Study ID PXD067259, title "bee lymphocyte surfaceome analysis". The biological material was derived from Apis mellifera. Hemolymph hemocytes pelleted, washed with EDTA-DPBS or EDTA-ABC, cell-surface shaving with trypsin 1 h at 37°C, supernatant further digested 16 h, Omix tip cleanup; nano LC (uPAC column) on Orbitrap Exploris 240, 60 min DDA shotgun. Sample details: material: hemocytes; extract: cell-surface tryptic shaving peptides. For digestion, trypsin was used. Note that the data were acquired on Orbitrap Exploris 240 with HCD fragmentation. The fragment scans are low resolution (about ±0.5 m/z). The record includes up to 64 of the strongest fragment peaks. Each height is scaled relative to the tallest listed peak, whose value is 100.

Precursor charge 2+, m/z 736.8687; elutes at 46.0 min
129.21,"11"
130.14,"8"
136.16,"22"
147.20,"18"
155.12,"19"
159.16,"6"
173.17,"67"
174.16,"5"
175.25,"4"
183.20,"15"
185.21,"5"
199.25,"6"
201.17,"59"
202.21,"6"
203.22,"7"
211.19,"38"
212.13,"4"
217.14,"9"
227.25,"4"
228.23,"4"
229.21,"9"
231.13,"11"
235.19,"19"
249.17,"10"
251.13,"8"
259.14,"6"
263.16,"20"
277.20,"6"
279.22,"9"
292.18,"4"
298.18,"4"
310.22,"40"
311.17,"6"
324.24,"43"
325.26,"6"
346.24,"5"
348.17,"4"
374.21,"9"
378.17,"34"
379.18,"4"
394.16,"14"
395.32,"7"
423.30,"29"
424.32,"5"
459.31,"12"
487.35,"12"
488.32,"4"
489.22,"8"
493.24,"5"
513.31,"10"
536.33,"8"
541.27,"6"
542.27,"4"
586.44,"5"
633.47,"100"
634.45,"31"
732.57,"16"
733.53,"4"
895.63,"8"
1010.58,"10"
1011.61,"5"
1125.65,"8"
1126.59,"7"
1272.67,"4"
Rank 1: AEFDDYVPLLYK
Confidence: confident
Molecular formula: C71H101N13O21 | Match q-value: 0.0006 | Residues the ladder does not order: A1-E2
Explained peaks:
y5: 633.47
a2: 173.17
b2: 201.17
y2: 310.22
y5 isotope: 634.45
y3: 423.30
immonium Y: 136.16
y1: 147.20
y6: 732.57
b2-H2O: 183.20
y1-H2O: 129.21
y8: 1010.58
y9: 1125.65
y4: 536.33
y7: 895.63
y9 isotope: 1126.59
y8 isotope: 1011.61
y3 isotope: 424.32
y6 isotope: 733.53
b3: 348.17
y10: 1272.67
y2-H2O: 292.18